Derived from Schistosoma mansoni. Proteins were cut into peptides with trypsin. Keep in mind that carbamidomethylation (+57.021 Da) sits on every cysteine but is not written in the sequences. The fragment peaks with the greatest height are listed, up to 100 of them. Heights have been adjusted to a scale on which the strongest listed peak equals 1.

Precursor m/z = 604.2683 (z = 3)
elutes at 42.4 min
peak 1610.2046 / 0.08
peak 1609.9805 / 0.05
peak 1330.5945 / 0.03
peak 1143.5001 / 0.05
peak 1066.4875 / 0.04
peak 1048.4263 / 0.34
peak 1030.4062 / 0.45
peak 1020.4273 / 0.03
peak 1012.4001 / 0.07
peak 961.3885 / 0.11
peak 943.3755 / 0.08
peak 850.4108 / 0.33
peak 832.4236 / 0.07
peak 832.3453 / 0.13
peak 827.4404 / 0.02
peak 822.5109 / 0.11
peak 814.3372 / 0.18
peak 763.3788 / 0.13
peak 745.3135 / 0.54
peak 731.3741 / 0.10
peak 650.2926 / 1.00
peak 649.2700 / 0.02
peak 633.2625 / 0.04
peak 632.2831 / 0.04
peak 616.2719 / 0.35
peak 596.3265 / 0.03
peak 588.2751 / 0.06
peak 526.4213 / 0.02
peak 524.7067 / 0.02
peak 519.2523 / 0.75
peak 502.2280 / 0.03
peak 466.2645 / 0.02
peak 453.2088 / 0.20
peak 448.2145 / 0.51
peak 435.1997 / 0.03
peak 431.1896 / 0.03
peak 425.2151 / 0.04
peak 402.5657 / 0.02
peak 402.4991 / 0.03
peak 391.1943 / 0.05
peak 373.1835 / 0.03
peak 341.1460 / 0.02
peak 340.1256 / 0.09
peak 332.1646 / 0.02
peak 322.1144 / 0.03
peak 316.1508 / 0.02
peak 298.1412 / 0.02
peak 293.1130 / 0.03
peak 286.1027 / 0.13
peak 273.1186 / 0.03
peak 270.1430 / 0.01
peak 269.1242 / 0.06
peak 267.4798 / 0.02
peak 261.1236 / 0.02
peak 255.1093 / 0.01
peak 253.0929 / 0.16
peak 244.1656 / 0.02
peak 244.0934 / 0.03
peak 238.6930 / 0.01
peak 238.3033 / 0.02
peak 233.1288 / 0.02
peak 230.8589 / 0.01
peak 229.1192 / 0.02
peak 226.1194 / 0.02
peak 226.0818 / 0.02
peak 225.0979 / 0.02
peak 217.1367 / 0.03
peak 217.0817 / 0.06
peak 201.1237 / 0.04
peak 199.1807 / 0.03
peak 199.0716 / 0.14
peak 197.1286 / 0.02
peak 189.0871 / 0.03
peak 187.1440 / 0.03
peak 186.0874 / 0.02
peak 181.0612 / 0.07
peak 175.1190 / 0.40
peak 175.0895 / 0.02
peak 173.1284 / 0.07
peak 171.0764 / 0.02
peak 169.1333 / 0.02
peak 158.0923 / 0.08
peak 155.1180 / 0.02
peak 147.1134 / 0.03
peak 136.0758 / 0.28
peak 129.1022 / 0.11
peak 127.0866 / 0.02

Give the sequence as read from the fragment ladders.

The neutral mass of the precursor (m/z 604.2683, 3+) is 1809.783 Da.

Here is the y series, read from the C-terminus and starting from water plus a proton (19.018):
y1 175.1190: +156.1012 = R
y3 391.1943: +216.0753 = maybe D + T, or E + S; order not shown
y4 448.2145: +57.0202 = G
y5 519.2523: +71.0378 = A
y6 650.2926: +131.0403 = M
y7 763.3788: +113.0862 = L/I
y8 850.4108: +87.0320 = S
y10 1066.4875: +216.0767 = maybe D + T, or E + S; order not shown
Step from the last y ion to MH+: 744.30 = a stretch of undetermined residues

b series read N-terminus first; origin at a proton (1.007):
b2 253.0929: +252.0856 = maybe D + H; order not shown
b3 340.1256: +87.0327 = S
b4 453.2088: +113.0832 = L/I
b5 616.2719: +163.0631 = Y
b6 745.3135: +129.0416 = E
b7 832.3453: +87.0318 = S
b8 961.3885: +129.0432 = E
b9 1048.4263: +87.0378 = S

Result: [252.0856 Da]SLYESESLMAG[216.0753 Da]R, incomplete where a mass is shown. L = Leu or Ile.

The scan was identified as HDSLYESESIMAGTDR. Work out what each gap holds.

The gap of 252.0856 is HD, calculated 252.086.
The gap of 216.0753 is TD, calculated 216.075.
Total: 1809.784 Da calculated, 1809.783 Da from the precursor.

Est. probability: 99%
Fragment matches:
175.1190  y1 +R
391.1943  y3 +TD
448.2145  y4 +G
519.2523  y5 +A
650.2926  y6 +M
763.3788  y7 +I
850.4108  y8 +S
1066.4875  y10 +SE
253.0929  b2 +HD
340.1256  b3 +S
453.2088  b4 +L
616.2719  b5 +Y
745.3135  b6 +E
832.3453  b7 +S
961.3885  b8 +E
1048.4263  b9 +S
158.0923  y1-NH3
273.1186  y2-NH3
373.1835  y3-H2O
431.1896  y4-NH3
502.2280  y5-NH3
632.2831  y6-H2O
633.2625  y6-NH3
322.1144  b3-H2O
435.1997  b4-H2O
814.3372  b7-H2O
943.3755  b8-H2O
1030.4062  b9-H2O
1143.5001  b10-H2O
225.0979  a2
425.2151  a4
588.2751  a5
1020.4273  a9
173.1284  internal SL-CO
189.0871  internal ES-CO
199.0716  internal ES-H2O
201.1237  internal SL
217.0817  internal ES
293.1130  internal YE
298.1412  internal DSL-H2O
316.1508  internal DSL
332.1646  internal SIM
136.0758  imm. Y